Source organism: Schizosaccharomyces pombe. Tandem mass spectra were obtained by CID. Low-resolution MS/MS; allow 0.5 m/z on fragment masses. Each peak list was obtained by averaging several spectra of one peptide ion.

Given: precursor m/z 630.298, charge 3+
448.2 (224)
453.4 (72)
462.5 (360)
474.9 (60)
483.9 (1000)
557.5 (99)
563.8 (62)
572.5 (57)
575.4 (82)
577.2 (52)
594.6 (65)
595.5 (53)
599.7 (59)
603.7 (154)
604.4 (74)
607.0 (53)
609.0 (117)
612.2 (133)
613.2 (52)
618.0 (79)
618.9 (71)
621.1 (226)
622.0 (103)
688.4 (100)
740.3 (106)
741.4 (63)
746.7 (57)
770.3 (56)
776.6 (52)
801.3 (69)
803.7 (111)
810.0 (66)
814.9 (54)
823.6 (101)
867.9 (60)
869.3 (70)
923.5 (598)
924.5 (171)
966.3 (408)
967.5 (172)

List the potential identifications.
{"GPEIEHLFPESM[+15.9949]DFPK": "secure"}

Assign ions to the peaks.
b8++ at 462.5, y8++ at 483.9, y9++ at 557.5, b10++ at 575.4, y6 at 740.3, y6 M+1 at 741.4, y13++ at 803.7, b14++ at 823.6, y14++ at 867.9, y7 at 869.3, b8 at 923.5, b8 M+1 at 924.5, y8 at 966.3